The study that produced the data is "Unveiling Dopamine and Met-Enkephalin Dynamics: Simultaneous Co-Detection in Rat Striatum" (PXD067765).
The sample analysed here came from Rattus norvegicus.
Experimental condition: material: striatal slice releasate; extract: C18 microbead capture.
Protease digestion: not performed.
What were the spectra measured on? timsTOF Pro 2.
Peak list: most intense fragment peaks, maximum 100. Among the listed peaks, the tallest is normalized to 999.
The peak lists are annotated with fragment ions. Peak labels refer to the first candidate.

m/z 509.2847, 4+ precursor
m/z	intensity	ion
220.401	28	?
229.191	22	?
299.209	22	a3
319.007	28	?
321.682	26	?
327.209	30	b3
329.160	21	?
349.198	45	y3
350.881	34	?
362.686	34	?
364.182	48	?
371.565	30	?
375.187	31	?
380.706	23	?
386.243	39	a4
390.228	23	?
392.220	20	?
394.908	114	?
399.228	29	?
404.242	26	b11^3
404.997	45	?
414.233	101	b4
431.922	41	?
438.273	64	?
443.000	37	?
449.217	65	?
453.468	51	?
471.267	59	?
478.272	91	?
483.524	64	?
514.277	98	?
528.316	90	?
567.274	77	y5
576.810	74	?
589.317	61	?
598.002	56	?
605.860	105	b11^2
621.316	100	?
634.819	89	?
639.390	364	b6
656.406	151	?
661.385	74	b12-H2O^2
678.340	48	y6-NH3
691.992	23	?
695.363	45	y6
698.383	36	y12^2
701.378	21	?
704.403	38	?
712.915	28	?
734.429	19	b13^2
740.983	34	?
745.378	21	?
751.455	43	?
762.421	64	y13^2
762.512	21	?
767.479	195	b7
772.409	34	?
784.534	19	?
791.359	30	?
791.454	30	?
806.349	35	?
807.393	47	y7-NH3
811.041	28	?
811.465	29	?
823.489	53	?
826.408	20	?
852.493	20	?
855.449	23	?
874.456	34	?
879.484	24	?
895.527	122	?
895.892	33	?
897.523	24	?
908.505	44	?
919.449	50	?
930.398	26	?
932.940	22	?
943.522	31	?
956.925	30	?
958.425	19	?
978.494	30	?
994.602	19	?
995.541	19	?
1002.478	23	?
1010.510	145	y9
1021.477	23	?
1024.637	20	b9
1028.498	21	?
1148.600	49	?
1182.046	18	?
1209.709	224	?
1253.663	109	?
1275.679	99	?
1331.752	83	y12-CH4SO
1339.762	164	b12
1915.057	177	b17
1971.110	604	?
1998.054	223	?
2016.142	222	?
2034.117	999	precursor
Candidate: RVASPKKKESVEKAM(+15.99)KTT (prob. 0.99)
PTMs: oxidation on M15 | Elemental formula: C86H156N26O28S | Theoretical neutral mass: 2033.1303 Da | Explained intensity: 40% | Bonds covered: 11 of 17 | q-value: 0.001 | Protein match: Microtubule-associated protein 1B (Map1b, P15205) | Measured neutral mass: 2033.110 Da